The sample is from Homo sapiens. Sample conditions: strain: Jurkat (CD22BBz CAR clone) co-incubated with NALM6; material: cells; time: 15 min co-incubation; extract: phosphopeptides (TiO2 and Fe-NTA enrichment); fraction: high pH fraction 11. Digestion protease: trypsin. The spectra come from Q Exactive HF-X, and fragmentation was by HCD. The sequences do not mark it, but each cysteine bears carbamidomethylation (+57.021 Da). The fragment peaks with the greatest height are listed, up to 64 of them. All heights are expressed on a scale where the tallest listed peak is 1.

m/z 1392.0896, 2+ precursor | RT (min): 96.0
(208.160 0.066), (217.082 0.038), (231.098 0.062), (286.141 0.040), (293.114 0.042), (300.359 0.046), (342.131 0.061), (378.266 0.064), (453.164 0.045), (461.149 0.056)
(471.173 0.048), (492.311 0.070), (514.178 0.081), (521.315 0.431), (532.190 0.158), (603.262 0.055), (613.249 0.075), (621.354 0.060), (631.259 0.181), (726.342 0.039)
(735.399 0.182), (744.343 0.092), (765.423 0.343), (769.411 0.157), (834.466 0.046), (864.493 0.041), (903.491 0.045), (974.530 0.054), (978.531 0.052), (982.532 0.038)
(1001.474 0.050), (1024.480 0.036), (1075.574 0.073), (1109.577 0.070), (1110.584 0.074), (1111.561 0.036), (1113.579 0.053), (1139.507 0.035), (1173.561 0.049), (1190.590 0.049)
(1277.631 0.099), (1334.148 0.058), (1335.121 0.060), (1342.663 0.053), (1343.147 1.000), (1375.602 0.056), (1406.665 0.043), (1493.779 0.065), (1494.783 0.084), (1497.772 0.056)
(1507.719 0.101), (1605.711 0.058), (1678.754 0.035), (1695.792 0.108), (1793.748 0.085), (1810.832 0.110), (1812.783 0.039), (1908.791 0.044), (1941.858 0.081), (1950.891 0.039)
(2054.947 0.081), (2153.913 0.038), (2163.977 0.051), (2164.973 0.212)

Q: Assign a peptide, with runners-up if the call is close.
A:
1. TDEDAVLMDGMTESDTAS[Phospho]VNENGLGK[Label:2H(4)] - 98%

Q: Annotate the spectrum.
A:
208.16 → y2
378.27 → y4
492.31 → y5
621.35 → y6
735.40 → y7
834.47 → y8
1001.47 → y9
1173.56 → y11
1375.60 → y13
1605.71 → y15
1793.75 → y17
1908.79 → y18
217.08 → b2
461.15 → b4
532.19 → b5
631.26 → b6
744.34 → b7
903.49 → y9-H3PO4
974.53 → y10-H3PO4
1075.57 → y11-H3PO4
1190.59 → y12-H3PO4
1277.63 → y13-H3PO4
1406.67 → y14-H3PO4
1507.72 → y15-H3PO4
1695.79 → y17-H3PO4
1810.83 → y18-H3PO4
1941.86 → y19-H3PO4
2054.95 → y20-H3PO4
514.18 → b5-H2O
613.25 → b6-H2O
726.34 → b7-H2O
603.26 → a6
231.10 → internal-TE
286.14 → internal-DAV

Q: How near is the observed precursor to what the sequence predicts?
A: Calculated m/z 1392.0823 implies an error of +5.3 ppm.

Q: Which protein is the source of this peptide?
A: Isoform 2 of RNA-binding protein FXR1 (FXR1, P51114-2), residues 511 to 536.

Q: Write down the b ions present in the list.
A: b2, b4, b5, b6 and b7.